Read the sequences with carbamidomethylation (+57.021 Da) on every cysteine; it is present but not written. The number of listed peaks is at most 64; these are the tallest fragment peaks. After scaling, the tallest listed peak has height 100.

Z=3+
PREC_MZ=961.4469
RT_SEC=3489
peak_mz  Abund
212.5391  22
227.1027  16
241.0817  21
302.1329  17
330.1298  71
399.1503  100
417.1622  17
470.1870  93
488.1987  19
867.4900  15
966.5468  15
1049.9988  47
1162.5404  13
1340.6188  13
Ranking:
1) [Acetyl]-TDASAAPEPASTDSSLEEDVHEQKAVR | 60%
2) other | 40%
Neutral mass: 2881.319 Da
Matched peaks: 399.1503 -> b4-H2O | 470.1870 -> b5-H2O | 330.1298 -> b3 | 241.0817 -> b2-H2O | 488.1987 -> b5 | 302.1329 -> a3 | 417.1622 -> b4 | 227.1027 -> int(PE) | 966.5468 -> y8

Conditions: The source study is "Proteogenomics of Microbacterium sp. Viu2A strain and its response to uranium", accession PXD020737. Sample species: Microbacterium sp. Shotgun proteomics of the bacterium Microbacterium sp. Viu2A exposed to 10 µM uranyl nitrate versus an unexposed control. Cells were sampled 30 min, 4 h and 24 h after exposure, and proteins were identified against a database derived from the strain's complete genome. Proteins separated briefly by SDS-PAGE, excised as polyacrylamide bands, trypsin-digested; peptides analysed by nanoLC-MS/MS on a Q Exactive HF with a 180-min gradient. Digestion of the proteins employed trypsin. Note that the instrument was Q Exactive HF.